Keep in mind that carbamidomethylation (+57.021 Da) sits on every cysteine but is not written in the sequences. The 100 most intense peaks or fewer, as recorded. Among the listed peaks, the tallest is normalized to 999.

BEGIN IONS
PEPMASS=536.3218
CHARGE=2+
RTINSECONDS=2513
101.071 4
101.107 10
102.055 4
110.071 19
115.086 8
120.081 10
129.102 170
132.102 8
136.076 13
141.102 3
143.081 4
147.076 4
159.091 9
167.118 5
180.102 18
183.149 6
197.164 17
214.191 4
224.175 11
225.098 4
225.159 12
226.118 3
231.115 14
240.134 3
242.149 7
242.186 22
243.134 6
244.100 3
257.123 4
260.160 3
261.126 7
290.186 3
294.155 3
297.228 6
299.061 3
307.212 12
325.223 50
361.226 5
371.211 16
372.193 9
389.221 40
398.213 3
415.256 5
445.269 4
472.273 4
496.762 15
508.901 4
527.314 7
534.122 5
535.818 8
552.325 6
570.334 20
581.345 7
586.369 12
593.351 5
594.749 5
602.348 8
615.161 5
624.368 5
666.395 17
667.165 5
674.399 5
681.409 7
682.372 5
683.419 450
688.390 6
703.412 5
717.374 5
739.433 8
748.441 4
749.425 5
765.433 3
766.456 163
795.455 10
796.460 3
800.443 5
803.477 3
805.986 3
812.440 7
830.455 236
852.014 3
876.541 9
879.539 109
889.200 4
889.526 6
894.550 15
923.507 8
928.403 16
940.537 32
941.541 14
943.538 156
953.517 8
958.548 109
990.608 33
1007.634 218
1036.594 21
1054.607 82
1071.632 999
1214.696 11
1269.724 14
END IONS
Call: KLM[Oxidation]PGRIQL (high)
Explained intensity: 70% | Bond coverage: 6 of 8 | Protein match: RNA-binding protein 47 (RBM47, A0AV96) | Protein positions: 213-221 | Observed mass: 1070.629 Da | Stretches of unproven order: G5-I7
Matched peaks: 101.071 immonium Q, 101.107 a_1, 132.102 y_1, 214.191 a_2, 224.175 b_2-H2O, 225.159 b_2-NH3, 242.149 y_2-H2O, 242.186 b_2, 243.134 y_2-NH3, 260.160 y_2, 325.223 b_3-CH4SO, 361.226 a_3, 371.211 b_3-H2O, 372.193 b_3-NH3, 389.221 b_3, 472.273 y_8++, 527.314 prec-H2O++, 552.325 internal PGRIQ, 586.369 y_5, 666.395 y_6-NH3, 682.372 b_6-NH3, 683.419 y_6, 766.456 y_7-CH4SO, 795.455 b_7-NH3, 796.460 b_7-NH3 isotope, 830.455 y_7, 876.541 b_8-CH4SO, 879.539 y_8-CH4SO, 923.507 b_8-NH3, 940.537 b_8, 941.541 b_8 isotope, 943.538 y_8, 1071.632 prec

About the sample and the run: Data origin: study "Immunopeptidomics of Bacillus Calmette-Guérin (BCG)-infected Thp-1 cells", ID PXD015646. Experimental condition: organism: Homo sapiens infected with Mycobacterium bovis BCG; strain: THP-1; material: macrophage-like cells (PMA-differentiated); treatment: infection with BCG-GFP; extract: HLA class I-bound peptides (W6/32 immunoprecipitation); fraction: pooled even HPLC fractions. The workflow contained no protease digestion step. The mass spectrometer was Orbitrap Fusion Lumos.